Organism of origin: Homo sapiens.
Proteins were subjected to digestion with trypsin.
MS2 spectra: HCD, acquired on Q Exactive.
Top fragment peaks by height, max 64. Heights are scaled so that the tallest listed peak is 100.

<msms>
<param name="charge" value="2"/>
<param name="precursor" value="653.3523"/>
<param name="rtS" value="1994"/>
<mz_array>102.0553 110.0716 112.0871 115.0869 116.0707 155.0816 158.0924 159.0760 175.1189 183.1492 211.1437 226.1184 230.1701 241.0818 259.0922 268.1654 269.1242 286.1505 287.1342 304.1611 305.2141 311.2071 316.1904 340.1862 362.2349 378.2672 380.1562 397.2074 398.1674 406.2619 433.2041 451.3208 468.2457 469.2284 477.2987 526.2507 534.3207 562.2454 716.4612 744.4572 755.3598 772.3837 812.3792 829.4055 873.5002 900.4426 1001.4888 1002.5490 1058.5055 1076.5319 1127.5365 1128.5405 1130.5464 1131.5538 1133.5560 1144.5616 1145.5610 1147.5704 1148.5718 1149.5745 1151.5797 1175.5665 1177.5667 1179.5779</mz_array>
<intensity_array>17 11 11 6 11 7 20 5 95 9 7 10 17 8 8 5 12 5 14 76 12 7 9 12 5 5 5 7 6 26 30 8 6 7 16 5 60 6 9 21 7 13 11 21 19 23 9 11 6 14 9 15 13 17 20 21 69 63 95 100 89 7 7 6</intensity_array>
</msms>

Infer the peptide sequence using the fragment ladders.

The precursor sits at m/z 653.3523 with charge 2+, so the neutral mass is 1304.690 Da.

With water plus a proton (19.018) as the starting point, the y ladder from the C-terminus reads:
y1 175.1189: +156.1011 = R
y2 304.1611: +129.0422 = E
y3 433.2041: +129.0430 = E
y4 562.2454: +129.0413 = E
y6 772.3837: +210.1383 = possibly L/I + P
y7 829.4055: +57.0218 = G
y8 900.4426: +71.0371 = A
Remainder from the last y ion to MH+: 405.25 = T with the terminal +304.21

The b series is read from the N-terminus and starts from a proton (1.007):
b1 406.2619: +405.2546 = T with the terminal +304.21
b2 477.2987: +71.0368 = A
b3 534.3207: +57.0220 = G
b5 744.4572: +210.1365 = possibly L/I + P
b6 873.5002: +129.0430 = E
b7 1002.5490: +129.0488 = E
Remaining mass between the last b ion and MH+ - H2O: 285.14 = possibly E + R, or V + W

Together the steps give [+304.2071]-TAG{210.1365}EEER, with each open stretch written as its mass.

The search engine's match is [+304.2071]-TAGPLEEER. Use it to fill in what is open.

The gap of 210.1365 is PL, calculated 210.137.
Calculated mass 1304.690 Da; observed 1304.690 Da.

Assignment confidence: 0.99
Labelled peaks:
y1: 175.1189
y2: 304.1611
b3: 534.3207
y3: 433.2041
b1: 406.2619
y8: 900.4426
b5: 744.4572
y7: 829.4055
y1-17: 158.0924
b6: 873.5002
immonium E: 102.0553
b2: 477.2987
y2-17: 287.1342
y6: 772.3837
whole tag: 305.2141
internal PLE: 340.1862
immonium R-17: 112.0871
y7-17: 812.3792
b7: 1002.5490
internal AGP: 226.1184
a5: 716.4612
internal GPLE: 397.2074
internal PLEE: 469.2284
y6-17: 755.3598
y4: 562.2454
a1: 378.2672
internal GPL: 268.1654
y2-18: 286.1505